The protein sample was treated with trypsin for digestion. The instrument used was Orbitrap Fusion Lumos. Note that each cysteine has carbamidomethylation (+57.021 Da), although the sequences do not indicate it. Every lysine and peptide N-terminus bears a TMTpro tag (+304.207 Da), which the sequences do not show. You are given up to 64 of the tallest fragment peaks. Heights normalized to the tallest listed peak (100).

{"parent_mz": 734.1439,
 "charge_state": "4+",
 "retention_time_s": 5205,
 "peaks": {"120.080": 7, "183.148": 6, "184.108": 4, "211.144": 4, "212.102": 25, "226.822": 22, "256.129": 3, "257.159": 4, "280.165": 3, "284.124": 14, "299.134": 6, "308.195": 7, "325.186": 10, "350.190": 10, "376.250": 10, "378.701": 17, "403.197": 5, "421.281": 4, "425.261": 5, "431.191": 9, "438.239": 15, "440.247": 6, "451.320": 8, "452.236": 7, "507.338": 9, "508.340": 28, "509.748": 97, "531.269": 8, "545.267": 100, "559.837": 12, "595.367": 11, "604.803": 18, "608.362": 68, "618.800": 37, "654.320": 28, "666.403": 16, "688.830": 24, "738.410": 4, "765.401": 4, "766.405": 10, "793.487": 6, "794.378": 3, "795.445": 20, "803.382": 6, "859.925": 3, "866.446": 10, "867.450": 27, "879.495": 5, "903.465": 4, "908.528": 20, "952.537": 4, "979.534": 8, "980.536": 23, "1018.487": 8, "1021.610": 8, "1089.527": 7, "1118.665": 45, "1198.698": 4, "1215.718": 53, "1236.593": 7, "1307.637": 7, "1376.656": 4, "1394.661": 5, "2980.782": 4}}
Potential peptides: {"AHADGFDAFASPNLPPLLEAGIHIR": 0.99}
Modified residues: only the fixed ones | Formula: C128[13C]7H206N34[15N]2O37 | Theoretical neutral mass: 2932.5520 Da | Share of listed intensity explained: 75% | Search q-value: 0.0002 | Observed mass: 2932.546 Da
Peak annotations: {"y3": 425.261, "y5": 595.367, "y6": 666.403, "y7": 795.445, "y8": 908.528, "y9": 1021.610, "y10": 1118.665, "y10^2": 559.837, "y11": 1215.718, "y11^2": 608.362, "b1": 376.250, "b2^2": 257.159, "b4^2": 350.190, "b5^2": 378.701, "b6": 903.465, "b6^2": 452.236, "b7": 1018.487, "b7^2": 509.748, "b8": 1089.527, "b8^2": 545.267, "b9": 1236.593, "b9^2": 618.800, "b10": 1307.637, "b10^2": 654.320, "b11": 1394.661, "b13^2": 803.382, "b14^2": 859.925, "y11-NH3": 1198.698, "b11-H2O": 1376.656, "b11-H2O^2": 688.830, "b13-H2O^2": 794.378, "internal LP-CO": 183.148, "internal PN-CO": 184.108, "internal LP": 211.144, "internal PN": 212.102, "internal ASP": 256.129, "internal SPN": 299.134, "internal LPP": 308.195, "internal PNL": 325.186, "internal FASP": 403.197, "internal LPPL": 421.281, "Imm-F": 120.080}
Further peaks fit a co-eluting peptide: AGGFTEIPGEFWVGK, charge 3, m/z 735.07; its peaks: y1 451.320, y2 508.340, b5 738.410, y4 793.487, b6 867.450, b7 980.536